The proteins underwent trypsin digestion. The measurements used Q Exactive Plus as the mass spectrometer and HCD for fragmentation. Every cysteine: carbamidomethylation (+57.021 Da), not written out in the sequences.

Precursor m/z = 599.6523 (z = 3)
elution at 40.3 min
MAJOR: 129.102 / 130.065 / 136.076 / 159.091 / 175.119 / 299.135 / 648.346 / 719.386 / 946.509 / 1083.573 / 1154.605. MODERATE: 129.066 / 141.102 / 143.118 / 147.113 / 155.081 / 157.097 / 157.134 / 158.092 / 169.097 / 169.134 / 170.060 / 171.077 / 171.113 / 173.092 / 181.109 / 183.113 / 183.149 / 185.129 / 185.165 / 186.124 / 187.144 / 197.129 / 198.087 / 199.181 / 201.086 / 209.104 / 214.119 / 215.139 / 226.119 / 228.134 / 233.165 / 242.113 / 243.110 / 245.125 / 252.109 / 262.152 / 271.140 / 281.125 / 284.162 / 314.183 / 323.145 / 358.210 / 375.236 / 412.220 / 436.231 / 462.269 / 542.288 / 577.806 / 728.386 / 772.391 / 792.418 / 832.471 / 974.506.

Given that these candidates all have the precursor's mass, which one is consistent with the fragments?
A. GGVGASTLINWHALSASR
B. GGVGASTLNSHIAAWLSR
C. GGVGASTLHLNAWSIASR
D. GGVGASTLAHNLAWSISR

Candidate D. Matches among the b and y ions: 8 for A, 9 for B, 9 for C and 16 for D.

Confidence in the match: secure, 99%
Identified fragments: 129.066 internal GA; 129.102 internal GV-CO; 157.097 internal GV; 157.134 internal LA-CO; 158.092 y1-NH3; 159.091 immonium W; 175.119 y1; 181.109 internal AH-CO; 185.129 internal LA; 186.124 a3; 187.144 internal TL-CO; 197.129 internal TL-H2O; 209.104 internal AH; 214.119 b3; 215.139 internal TL; 228.134 internal NL; 245.125 y2-NH3; 252.109 internal HN; 262.152 y2; 271.140 b4; 323.145 internal AHN; 358.210 y3-NH3; 375.236 y3; 436.231 internal LAHN; 462.269 y4; 542.288 y9 2+; 577.806 y10 2+; 648.346 y5; 719.386 y6; 728.386 y13 2+; 792.418 y15 2+; 832.471 y7; 946.509 y8; 1083.573 y9; 1154.605 y10